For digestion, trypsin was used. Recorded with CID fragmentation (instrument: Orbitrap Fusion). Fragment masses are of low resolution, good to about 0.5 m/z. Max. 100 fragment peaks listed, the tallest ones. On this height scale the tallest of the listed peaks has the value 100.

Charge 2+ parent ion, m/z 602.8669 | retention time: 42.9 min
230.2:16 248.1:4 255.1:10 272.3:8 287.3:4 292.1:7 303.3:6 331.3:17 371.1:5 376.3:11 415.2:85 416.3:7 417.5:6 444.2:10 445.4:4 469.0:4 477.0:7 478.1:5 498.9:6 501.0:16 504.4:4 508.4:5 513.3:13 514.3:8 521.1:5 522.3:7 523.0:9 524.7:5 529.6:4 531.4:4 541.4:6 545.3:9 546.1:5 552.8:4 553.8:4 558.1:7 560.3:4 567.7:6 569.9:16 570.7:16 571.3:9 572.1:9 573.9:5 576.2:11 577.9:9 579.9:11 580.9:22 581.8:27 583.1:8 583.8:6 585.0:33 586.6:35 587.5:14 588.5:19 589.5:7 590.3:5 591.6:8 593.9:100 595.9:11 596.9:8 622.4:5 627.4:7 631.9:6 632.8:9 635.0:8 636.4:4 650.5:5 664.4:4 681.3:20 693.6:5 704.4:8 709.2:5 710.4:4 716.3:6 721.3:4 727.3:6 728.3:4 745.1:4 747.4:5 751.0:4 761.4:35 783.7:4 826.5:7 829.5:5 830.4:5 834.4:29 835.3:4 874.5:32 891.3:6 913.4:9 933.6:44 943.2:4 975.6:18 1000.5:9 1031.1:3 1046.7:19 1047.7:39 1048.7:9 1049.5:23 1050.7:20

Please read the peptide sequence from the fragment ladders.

For the precursor at m/z 602.8669 in charge state 2+, the neutral mass is 1203.719 Da.

y series (read from the C-terminus; start 19.018, water plus a proton):
y(n) 541.4: +522.4 = a gap of unknown composition
y(n) 704.4: +163.0 = Y
y(n) 761.4: +57.0 = G
y(n) 874.5: +113.1 = L/I
The last y ion falls 330.2 short of MH+, which corresponds to T with the terminal +229.16

b ladder, read from the N-terminal end, beginning with a proton (1.007):
b1 331.3: +330.3 = T with the terminal +229.16
b2 444.2: +112.9 = L/I
b4 664.4: +220.2 = a gap that could be G + Y
b(n) 834.4: +170.0 = a gap that could be A + V, or G + L/I
b(n) 933.6: +99.2 = V
From: last b ion; to: whole peptide (MH+ - H2O); difference: 253.1 = a gap that could be P + R

Reading, N- to C-terminus: [TMT6plex]-TLGY(170.0 Da)V(253.1 Da) (unresolved stretches are given as masses). Each L may be isoleucine.

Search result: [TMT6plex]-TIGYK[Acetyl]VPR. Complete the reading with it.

The gap of 170.0 is K[Acetyl], calculated 170.106.
The gap of 253.1 is PR, calculated 253.154.
Whole peptide: calculated 1203.718 Da, measured 1203.719.

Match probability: 0.99
Interpreted peaks: 541.4 y4, 704.4 y5, 761.4 y6, 874.5 y7, 331.3 b1, 444.2 b2, 664.4 b4, 834.4 b5, 933.6 b6, 255.1 y2-NH3, 636.4 a4, 593.9 p-H2O++, 835.3 b5 M+1